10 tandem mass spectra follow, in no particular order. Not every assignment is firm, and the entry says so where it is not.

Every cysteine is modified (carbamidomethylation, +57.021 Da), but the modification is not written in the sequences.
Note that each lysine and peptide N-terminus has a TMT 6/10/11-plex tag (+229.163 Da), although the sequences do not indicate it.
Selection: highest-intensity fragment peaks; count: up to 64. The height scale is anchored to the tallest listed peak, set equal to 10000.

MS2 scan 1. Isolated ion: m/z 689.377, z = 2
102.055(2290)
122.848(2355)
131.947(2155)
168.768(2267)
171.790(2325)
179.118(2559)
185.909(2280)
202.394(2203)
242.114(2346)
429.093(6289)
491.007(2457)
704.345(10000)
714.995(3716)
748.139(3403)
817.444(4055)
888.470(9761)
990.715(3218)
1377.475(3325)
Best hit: DFPDLAVLSTA
Certainty: high, 90%
Matched peaks:
ion	m/z
b(4)	704.35
b(5)	817.44
b(6)	888.47

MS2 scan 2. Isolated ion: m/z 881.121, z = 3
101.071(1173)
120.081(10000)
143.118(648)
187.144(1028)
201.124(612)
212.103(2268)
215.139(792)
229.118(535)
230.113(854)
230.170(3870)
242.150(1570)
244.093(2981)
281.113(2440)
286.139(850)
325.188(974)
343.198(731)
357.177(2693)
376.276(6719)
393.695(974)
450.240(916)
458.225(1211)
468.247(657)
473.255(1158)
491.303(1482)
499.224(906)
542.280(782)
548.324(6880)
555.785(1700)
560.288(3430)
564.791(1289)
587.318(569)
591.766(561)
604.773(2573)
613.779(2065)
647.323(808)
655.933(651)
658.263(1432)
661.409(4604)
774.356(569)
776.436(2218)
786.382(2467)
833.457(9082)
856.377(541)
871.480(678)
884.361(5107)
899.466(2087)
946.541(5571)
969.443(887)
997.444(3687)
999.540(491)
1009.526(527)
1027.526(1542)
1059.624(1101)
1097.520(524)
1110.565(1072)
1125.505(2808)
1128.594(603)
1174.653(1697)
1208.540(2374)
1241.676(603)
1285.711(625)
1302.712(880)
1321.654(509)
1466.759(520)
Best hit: SSSS(ph)PELQTLQDILGDLGDK
Certainty: low, 40%
Other contenders: SSS(ph)SPELQTLQDILGDLGDK (very low, 25%); SS(ph)SSPELQTLQDILGDLGDK (very low, 20%); S(ph)SSSPELQTLQDILGDLGDK (very low, 10%)
Same sequence; the site is what is uncertain.
Matched peaks, taking the likeliest candidate:
ion	m/z
imm. Q	101.07
internal TL-28	187.14
internal DI-28	201.12
internal QT-18	212.10
internal TL	215.14
internal DI	229.12
internal QT	230.11
tag ion	230.17
internal LQ	242.15
internal QD	244.09
internal LGD	286.14
internal LQT-18	325.19
internal LQT	343.20
internal LQD	357.18
y(1)	376.28
internal TLQD	458.23
internal PELQ	468.25
b(3)-18	473.26
y(2)	491.30
y(3)	548.32
b(4)-98	560.29
b(4)	658.26
y(4)	661.41
y(5)	776.44
b(6)-98	786.38
y(6)	833.46
b(6)	884.36
b(7)-98	899.47
y(7)	946.54
a(7)	969.44
b(7)	997.44
b(8)-98	1027.53
y(8)	1059.62
b(8)	1125.51
y(9)	1174.65
b(9)-18	1208.54
y(10)	1302.71

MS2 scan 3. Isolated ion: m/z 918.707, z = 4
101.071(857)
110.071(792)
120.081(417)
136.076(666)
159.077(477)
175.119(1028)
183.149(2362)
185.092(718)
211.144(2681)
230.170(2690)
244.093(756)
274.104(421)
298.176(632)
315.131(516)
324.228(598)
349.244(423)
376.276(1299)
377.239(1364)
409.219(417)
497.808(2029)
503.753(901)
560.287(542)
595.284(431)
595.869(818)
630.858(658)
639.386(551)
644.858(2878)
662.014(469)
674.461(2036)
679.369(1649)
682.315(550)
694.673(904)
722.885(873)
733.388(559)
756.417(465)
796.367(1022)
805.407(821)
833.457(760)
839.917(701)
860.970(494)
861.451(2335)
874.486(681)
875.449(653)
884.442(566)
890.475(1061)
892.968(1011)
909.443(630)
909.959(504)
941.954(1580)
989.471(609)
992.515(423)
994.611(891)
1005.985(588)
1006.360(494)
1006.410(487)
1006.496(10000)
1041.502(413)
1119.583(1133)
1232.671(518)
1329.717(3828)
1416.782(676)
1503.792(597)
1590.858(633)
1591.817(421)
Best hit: SKPPGS(ph)PVSSM(ox)SADQASSSPLLPLNSGEFSR
Certainty: very high, 98%
Matched peaks:
ion	m/z
imm. Q	101.07
imm. F	120.08
internal SA	159.08
y(1)	175.12
internal PL-28	183.15
internal SP	185.09
internal PL	211.14
tag ion	230.17
internal DQ	244.09
internal SAD	274.10
internal SPL	298.18
internal ADQ	315.13
internal PLL	324.23
y(3)	409.22
b(6)-98^2	497.81
y(9)^2	503.75
y(5)	595.28
b(8)-98^2	595.87
b(9)-98^2	639.39
b(8)^2	644.86
b(2)	674.46
b(9)-18^2	679.37
y(6)	682.32
b(10)-18^2	722.89
b(11)-98^2	756.42
y(7)	796.37
b(11)^2	805.41
b(12)-18^2	839.92
b(13)^2	884.44
b(14)-98^2	892.97
y(8)	909.44
b(14)^2	941.95
y(9)-17	989.47
b(16)-98^2	992.52
b(6)-98	994.61
b(15)^2	1005.99
y(9)	1006.50
b(16)^2	1041.50
y(10)	1119.58
y(11)	1232.67
y(12)	1329.72
y(14)	1503.79

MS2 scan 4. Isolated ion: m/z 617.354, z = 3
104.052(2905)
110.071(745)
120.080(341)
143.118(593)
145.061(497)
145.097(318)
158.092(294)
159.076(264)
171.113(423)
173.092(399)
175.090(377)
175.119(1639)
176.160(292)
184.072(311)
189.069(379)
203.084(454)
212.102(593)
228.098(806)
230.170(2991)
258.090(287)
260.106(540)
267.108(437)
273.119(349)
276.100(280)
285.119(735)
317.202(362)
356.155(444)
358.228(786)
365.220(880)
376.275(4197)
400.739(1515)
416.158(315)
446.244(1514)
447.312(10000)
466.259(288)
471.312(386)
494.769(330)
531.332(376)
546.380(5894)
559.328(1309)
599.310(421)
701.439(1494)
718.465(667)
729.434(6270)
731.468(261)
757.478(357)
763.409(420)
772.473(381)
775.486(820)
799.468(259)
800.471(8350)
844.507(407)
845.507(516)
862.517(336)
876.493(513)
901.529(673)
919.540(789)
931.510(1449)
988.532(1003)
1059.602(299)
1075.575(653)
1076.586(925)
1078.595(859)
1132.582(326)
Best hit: SEIGIAMGSGTAVAK
Certainty: very high, 99%
Matched peaks:
ion	m/z
imm. M	104.05
internal IG-28	143.12
internal GS	145.06
internal TA-28	145.10
internal GT	159.08
internal IG	171.11
internal TA	173.09
internal AM-28	175.09
internal MG	189.07
internal AM	203.08
tag ion	230.17
internal MGS-18	258.09
internal AMG	260.11
internal MGS	276.10
b(1)	317.20
y(1)	376.28
b(2)	446.24
y(2)	447.31
a(3)	531.33
y(3)	546.38
b(3)	559.33
y(5)-17	701.44
y(5)	718.47
b(5)	729.43
y(6)-18	757.48
a(6)	772.47
y(6)	775.49
b(6)	800.47
y(7)-18	844.51
y(7)	862.52
y(8)-18	901.53
y(8)	919.54
b(7)	931.51
b(8)	988.53
b(10)	1132.58

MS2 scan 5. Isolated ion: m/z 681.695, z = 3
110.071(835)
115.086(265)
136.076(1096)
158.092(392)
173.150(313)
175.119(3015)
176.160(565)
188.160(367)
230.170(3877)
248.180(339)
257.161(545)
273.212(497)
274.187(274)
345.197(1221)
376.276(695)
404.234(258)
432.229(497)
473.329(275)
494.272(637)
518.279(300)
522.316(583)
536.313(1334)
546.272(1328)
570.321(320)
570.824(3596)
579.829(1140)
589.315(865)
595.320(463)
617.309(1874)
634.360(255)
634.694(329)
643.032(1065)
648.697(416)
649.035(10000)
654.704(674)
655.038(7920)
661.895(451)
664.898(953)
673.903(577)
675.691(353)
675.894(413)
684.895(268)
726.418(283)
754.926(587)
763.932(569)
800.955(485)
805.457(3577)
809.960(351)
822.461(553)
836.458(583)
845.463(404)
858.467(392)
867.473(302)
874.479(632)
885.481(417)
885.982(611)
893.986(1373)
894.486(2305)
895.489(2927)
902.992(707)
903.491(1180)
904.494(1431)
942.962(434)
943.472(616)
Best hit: DSNAPKS(ph)PLTGYVR
Certainty: very high, 99%
Matched peaks:
ion	m/z
imm. Y	136.08
y(1)-17	158.09
y(1)	175.12
tag ion	230.17
y(2)-17	257.16
y(2)	274.19
b(1)	345.20
a(2)	404.23
b(2)	432.23
y(4)	494.27
a(3)	518.28
b(6)^2	536.31
b(3)	546.27
b(7)-98^2	570.82
a(4)	589.32
y(5)	595.32
b(4)	617.31
precursor-98^3	649.04
y(10)-98^2	664.90
precursor-18^3	675.69
b(9)-98^2	675.89
b(10)-98^2	726.42
b(11)-98^2	754.93
y(13)-98^2	800.96
y(7)	805.46
b(12)-98^2	836.46
y(8)-98	874.48

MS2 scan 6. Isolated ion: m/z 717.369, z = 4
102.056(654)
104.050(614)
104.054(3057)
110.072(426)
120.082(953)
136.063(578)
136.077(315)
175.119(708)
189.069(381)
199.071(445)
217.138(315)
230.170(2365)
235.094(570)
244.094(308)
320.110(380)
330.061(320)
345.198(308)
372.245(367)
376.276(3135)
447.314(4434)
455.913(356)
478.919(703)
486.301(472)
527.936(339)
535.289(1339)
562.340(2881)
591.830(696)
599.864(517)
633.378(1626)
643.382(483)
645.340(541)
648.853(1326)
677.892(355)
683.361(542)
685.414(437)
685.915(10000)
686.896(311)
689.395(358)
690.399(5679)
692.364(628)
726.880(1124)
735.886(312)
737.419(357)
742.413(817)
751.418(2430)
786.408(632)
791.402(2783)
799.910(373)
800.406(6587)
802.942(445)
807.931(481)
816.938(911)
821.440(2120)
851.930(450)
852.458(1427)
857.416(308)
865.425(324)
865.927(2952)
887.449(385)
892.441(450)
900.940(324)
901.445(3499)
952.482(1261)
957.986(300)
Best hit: KSS(ph)LDLNSSEMAIMMGADAK
Certainty: low, 60%
Other contenders: KS(ph)SLDLNSSEMAIMMGADAK (low, 40%)
Same sequence; the site is what is uncertain.
Matched peaks, taking the likeliest candidate:
ion	m/z
imm. E	102.06
imm. M	104.05
internal MG	189.07
tag ion	230.17
internal GAD	244.09
internal MMG	320.11
b(3)-98^2	372.25
y(1)	376.28
y(2)	447.31
b(5)-98^2	486.30
b(5)^2	535.29
y(3)	562.34
b(6)^2	591.83
b(7)-98^2	599.86
y(4)	633.38
b(8)-98^2	643.38
b(7)^2	648.85
b(8)-18^2	683.36
b(9)-98^2	686.90
y(5)	690.40
b(8)^2	692.36
b(9)-18^2	726.88
b(9)^2	735.89
b(10)-98^2	751.42
b(10)-18^2	791.40
b(10)^2	800.41
b(11)-98^2	816.94
y(6)	821.44
b(12)-98^2	852.46
b(11)-17^2	857.42
b(11)^2	865.93
b(12)-18^2	892.44
b(12)^2	901.45
y(7)	952.48
b(13)^2	957.99

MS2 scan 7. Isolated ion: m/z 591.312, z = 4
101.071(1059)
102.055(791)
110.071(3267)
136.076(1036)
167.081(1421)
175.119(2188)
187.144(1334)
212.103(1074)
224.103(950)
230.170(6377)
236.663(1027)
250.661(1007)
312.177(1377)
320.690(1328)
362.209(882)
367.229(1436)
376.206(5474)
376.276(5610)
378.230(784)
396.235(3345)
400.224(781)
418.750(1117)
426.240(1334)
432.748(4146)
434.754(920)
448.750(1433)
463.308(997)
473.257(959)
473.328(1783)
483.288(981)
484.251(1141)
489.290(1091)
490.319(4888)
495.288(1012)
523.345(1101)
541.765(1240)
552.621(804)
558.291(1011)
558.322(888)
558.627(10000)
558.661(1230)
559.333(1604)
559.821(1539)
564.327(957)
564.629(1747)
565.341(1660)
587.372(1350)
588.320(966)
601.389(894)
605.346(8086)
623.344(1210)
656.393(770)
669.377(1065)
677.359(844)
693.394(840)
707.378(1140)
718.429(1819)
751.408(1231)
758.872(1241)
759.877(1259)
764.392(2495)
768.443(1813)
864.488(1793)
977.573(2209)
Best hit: HQQQLLAS(ph)PGSSTIDNK
Certainty: moderate, 80%
Other contenders: HQQQLLASPGSS(ph)TIDNK (very low, 5%); HQQQLLASPGS(ph)STIDNK (very low, 5%)
Same sequence; the site is what is uncertain.
Matched peaks, taking the likeliest candidate:
ion	m/z
imm. Q	101.07
imm. H	110.07
tag ion	230.17
b(3)^2	312.18
b(1)	367.23
b(4)^2	376.21
y(1)	376.28
b(5)^2	432.75
b(6)^2	489.29
y(2)	490.32
b(2)	495.29
y(3)-17	588.32
y(3)	605.35
b(3)	623.34
y(4)	718.43
b(4)	751.41
b(5)	864.49
b(6)	977.57

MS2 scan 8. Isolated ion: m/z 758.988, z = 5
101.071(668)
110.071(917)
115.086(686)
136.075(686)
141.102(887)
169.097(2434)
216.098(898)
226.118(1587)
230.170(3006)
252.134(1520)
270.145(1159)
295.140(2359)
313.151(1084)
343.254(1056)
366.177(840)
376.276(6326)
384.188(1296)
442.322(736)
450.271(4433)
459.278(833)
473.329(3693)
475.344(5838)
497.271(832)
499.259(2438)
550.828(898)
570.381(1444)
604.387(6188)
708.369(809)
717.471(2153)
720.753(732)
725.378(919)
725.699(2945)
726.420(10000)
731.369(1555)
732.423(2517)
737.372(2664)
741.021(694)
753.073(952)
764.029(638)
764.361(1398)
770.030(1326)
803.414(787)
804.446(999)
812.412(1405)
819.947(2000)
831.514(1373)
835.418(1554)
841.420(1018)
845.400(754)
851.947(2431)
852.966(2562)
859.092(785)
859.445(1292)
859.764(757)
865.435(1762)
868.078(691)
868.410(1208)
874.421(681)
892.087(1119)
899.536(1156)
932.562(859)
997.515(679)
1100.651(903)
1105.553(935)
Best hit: KQS(ph)DPHSMDRDGQTVSPQSAPATNLEVK
Certainty: high, 85%
Matched peaks:
ion	m/z
imm. Q	101.07
imm. H	110.07
tag ion	230.17
internal PAT-18	252.13
internal PAT	270.15
internal SPQ-18	295.14
internal SPQ	313.15
y(1)	376.28
internal PQSA	384.19
b(4)-98^2	450.27
y(2)	475.34
internal PATNL	497.27
b(4)^2	499.26
y(8)^2	550.83
y(3)	604.39
y(4)	717.47
b(15)^3	741.02
b(16)^3	770.03
y(5)	831.51
b(4)-98	899.54
y(6)	932.56
b(4)	997.52
y(8)	1100.65
b(16)-98^2	1105.55

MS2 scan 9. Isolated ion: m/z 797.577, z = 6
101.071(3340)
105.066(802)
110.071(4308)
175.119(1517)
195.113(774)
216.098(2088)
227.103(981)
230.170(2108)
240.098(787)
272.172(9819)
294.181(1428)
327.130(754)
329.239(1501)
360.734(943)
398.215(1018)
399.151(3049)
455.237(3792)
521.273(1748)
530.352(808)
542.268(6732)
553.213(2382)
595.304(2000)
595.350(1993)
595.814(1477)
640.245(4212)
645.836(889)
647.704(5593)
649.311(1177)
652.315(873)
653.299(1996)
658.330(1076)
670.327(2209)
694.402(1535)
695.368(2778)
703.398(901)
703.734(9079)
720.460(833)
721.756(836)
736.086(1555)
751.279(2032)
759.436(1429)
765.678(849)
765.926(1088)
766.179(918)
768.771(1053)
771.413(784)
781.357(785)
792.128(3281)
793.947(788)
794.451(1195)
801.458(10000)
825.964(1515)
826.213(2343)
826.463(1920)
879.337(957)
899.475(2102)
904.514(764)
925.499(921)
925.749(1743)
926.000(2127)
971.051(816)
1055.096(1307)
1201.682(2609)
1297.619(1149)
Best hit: VHEPPREDTVPPKPAPPVPPPTQHLQPEGDVSQQSGGS(ph)PR
Certainty: high, 90%
Matched peaks:
ion	m/z
imm. Q	101.07
imm. H	110.07
y(1)	175.12
internal PP	195.11
internal SQ	216.10
internal EP	227.10
tag ion	230.17
y(2)	272.17
internal VPP	294.18
b(1)	329.24
y(4)-98	398.22
internal PEGD	399.15
y(5)-98	455.24
internal PPPTQ	521.27
y(6)-98	542.27
y(5)	553.21
y(6)	640.25
b(9)^2	645.84
b(13)^3	647.70
internal PPPTQH	658.33
y(7)-98	670.33
b(10)^2	695.37
b(15)^3	703.73
internal PPKPA	720.46
b(16)^3	736.09
y(7)-17	751.28
b(18)^3	801.46
y(8)-17	879.34
b(13)^2	971.05
b(15)^2	1055.10
b(18)^2	1201.68

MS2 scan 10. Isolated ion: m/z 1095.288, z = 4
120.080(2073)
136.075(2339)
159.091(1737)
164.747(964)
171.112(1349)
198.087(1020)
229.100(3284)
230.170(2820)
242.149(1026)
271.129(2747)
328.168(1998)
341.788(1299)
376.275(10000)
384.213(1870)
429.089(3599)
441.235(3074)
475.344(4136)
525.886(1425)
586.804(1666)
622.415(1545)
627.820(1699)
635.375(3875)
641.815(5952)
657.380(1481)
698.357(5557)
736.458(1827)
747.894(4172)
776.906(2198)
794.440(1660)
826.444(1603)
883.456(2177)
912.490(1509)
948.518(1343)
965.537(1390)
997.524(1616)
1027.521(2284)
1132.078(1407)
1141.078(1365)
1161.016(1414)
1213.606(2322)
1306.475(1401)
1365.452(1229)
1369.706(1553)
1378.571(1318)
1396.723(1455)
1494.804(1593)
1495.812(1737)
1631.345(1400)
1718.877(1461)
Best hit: VQAEHSESGQLVGVDLNTGEPMVAAEMGVWDNYCVK
Certainty: high, 90%
Matched peaks:
ion	m/z
imm. Y	136.08
imm. W	159.09
internal VA	171.11
internal PM	229.10
tag ion	230.17
internal QL	242.15
internal PMV	328.17
y(1)	376.28
b(6)^2	441.24
y(2)	475.34
y(3)	635.38
b(10)^2	641.82
b(4)	657.38
b(11)^2	698.36
b(12)^2	747.89
b(5)	794.44
b(15)^2	883.46
y(5)	912.49
y(6)	1027.52
b(20)-17^2	1132.08
y(7)	1213.61
b(12)	1494.80
b(12) M+1	1495.81

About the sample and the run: The sample material stems from Rattus norvegicus. The proteins underwent trypsin digestion. Instrument | LTQ Orbitrap Elite.